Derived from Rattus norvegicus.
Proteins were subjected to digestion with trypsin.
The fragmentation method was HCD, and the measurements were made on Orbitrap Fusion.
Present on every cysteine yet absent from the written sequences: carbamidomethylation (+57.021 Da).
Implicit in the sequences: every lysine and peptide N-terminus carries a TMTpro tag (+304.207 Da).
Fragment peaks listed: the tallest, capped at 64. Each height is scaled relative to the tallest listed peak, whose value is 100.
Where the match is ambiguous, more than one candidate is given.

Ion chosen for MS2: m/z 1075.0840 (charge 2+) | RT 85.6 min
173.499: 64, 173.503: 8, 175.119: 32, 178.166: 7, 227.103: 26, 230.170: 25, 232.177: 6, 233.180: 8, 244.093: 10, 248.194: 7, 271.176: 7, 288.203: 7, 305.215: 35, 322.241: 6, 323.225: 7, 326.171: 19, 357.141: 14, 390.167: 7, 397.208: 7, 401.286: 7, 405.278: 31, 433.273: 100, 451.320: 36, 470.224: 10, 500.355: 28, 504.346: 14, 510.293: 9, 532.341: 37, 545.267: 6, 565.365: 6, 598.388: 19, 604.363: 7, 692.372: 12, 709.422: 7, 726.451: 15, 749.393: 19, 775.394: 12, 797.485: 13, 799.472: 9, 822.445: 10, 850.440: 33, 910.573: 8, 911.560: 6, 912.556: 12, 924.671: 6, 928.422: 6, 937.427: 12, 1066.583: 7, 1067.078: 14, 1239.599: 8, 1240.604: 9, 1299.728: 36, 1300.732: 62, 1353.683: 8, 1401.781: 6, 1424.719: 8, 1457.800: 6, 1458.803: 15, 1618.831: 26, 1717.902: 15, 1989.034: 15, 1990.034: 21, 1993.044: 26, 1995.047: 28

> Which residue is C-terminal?
Arginine [R].

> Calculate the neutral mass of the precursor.
2148.153 Da, from (m/z − 1.00728) × 2.

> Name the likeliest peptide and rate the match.
1. QVCGTPEYIAPEVILR 99%

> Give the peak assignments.
- y1, 175.119
- y2, 288.203
- y3, 401.286
- y4, 500.355
- y6, 726.451
- y7, 797.485
- y8, 910.573
- y11, 1299.728
- y13, 1457.800
- b1, 433.273
- b2, 532.341
- b3, 692.372
- b4, 749.393
- b5, 850.440
- b8, 1239.599
- y2-NH3, 271.176
- y6-NH3, 709.422
- a1, 405.278
- a2, 504.346
- a5, 822.445
- int. PEV, 326.171
- int. PEY, 390.167
- int. APEV, 397.208
- tag ion, 305.215
- b8 13C, 1240.604